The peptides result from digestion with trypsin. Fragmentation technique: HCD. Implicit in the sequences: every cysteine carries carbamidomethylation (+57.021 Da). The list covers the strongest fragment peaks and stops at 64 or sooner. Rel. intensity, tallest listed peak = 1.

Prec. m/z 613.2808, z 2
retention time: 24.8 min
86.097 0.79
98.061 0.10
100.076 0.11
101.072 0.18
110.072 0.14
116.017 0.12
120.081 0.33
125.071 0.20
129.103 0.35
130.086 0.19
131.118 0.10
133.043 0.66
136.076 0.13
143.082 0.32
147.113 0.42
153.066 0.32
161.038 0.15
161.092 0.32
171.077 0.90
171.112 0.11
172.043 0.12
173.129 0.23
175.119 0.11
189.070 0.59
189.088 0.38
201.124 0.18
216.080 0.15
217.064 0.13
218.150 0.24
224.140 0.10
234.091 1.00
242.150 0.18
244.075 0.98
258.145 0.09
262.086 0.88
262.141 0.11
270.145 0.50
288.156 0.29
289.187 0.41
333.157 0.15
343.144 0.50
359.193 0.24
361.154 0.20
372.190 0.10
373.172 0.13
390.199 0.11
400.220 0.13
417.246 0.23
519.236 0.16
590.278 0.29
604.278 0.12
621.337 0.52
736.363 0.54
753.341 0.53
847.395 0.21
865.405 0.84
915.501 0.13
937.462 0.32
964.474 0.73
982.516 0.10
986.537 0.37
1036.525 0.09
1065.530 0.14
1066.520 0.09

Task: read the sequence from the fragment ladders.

The 2+ precursor ion, m/z 613.2808, has neutral mass 1224.547 Da.

The y series goes from the C-terminus, and its starting value is water plus a proton (19.018):
y1 147.113: +128.095 = K
y2 218.150: +71.037 = A
y3 289.187: +71.037 = A
y4 417.246: +128.059 = Q
y6 621.337: +204.091 = a gap that fits F + G (order open)
y7 736.363: +115.026 = D
y8 865.405: +129.042 = E
y9 964.474: +99.069 = V
y10 1065.530: +101.056 = T
From the last y ion up to MH+: 160.02 = C(+57.02)

The b-ion series, read from the N-terminus, with a start of 1.007 (one proton):
b2 262.086: +261.079 = a gap that fits C(+57.02) + T, or M(+15.99) + N (order open)
b3 361.154: +99.068 = V

Combined: CTVED{204.091}QAAK. These steps give only the mass of each gap.

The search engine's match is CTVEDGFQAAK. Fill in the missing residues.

- GF: calculated 204.090, observed 204.091
Whole peptide: calculated 1224.544 Da, measured 1224.547.

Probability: 99%
Annotated peaks: 234.091 (a2), 244.075 (b2-H2O), 262.086 (b2), 865.405 (y8), 964.474 (y9), 133.043 (a1), 736.363 (y7), 621.337 (y6), 343.144 (b3-H2O), 147.113 (y1), 289.187 (y3), 129.103 (y1-H2O), 120.081 (F immonium), 143.082 (internal AA), 218.150 (y2), 417.246 (y4), 847.395 (y8-H2O), 361.154 (b3), 130.086 (y1-NH3), 201.124 (y2-NH3), 101.072 (Q immonium), 333.157 (a3), 1065.530 (y10), 400.220 (y4-NH3), 604.278 (precursor-H2O 2+)
Likely co-fragmented peptide: TSVAIYAEQDK, 2+, precursor 612.81. Ions: 189.088 (b2), 262.141 (y2), 288.156 (b3), 359.193 (b4), 390.199 (y3), 590.278 (y5), 753.341 (y6), 937.462 (y8), 1036.525 (y9)